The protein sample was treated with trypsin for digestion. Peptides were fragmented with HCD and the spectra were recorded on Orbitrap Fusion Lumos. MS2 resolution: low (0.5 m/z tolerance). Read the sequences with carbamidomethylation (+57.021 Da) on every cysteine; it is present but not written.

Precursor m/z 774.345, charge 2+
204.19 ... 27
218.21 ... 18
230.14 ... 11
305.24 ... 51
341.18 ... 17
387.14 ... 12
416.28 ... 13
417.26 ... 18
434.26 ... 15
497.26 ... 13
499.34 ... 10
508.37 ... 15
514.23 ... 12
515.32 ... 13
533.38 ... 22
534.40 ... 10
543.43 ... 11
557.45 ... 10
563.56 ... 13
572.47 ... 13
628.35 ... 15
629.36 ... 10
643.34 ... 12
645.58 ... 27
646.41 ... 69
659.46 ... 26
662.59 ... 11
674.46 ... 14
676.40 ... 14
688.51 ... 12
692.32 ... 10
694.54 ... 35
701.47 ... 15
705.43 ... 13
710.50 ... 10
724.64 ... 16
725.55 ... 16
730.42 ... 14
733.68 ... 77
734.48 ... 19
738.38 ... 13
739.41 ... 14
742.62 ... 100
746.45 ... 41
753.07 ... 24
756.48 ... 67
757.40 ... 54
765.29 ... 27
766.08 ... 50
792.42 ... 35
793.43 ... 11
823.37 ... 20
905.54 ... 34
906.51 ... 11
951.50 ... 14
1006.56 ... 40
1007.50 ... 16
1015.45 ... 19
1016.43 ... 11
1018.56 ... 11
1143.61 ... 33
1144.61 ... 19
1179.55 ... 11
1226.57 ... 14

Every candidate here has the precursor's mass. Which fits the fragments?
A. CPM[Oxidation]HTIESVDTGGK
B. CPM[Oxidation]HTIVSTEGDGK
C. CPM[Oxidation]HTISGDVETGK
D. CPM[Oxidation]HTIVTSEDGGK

C

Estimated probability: 99%
Assignments: [(204.19, "y(2)"), (305.24, "y(3)"), (434.26, "y(4)"), (533.38, "y(5)"), (705.43, "y(7)"), (792.42, "y(8)"), (905.54, "y(9)"), (1006.56, "y(10)"), (1143.61, "y(11)"), (572.47, "y(11)²⁺"), (694.54, "y(13)²⁺"), (643.34, "b(5)"), (756.48, "b(6)"), (1015.45, "b(9)"), (508.37, "b(9)²⁺"), (701.47, "b(13)²⁺"), (416.28, "y(4)-H2O"), (417.26, "y(4)-NH3"), (515.32, "y(5)-H2O"), (387.14, "b(3)-H2O"), (738.38, "b(6)-H2O"), (230.14, "a(2)"), (514.23, "a(4)"), (765.29, "precursor-H2O²⁺"), (534.40, "y(5) iso1"), (793.43, "y(8) iso1"), (906.51, "y(9) iso1"), (1007.50, "y(10) iso1"), (1016.43, "b(9) iso1"), (1144.61, "y(11) iso1")]